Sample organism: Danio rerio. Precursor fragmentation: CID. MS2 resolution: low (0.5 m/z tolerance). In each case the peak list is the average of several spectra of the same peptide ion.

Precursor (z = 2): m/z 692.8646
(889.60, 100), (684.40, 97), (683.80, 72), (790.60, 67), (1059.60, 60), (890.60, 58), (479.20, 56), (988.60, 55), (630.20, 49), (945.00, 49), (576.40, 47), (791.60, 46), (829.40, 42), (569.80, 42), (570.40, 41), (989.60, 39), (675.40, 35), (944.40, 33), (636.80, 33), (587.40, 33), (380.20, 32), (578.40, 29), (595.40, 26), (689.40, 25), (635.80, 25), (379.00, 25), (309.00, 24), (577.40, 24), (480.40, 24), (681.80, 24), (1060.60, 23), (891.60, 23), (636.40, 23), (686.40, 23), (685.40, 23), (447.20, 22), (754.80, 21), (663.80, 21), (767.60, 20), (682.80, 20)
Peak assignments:
b3-NH3: 309.00
b4-NH3: 380.20
y3: 447.20
b5-NH3: 479.20
b5-NH3 iso1: 480.40
y4: 576.40
b6-NH3 or y10-H2O++: 578.40
y10++: 587.40
b6: 595.40
y11++: 635.80
precursor-H2O++: 683.80
y5: 689.40
y6: 790.60
y7: 889.60
y7 iso1: 890.60
y8: 988.60
y8 iso1: 989.60
y9: 1059.60
y9 iso1: 1060.60
Proposed peptide: NPNAVVTLENWK [very high]
Modified residues: none
Chemical formula: C62H97N17O19
Calculated monoisotopic mass: 1383.7147 Da
Explained intensity: 53%
Residues the ladder does not order: N10-K12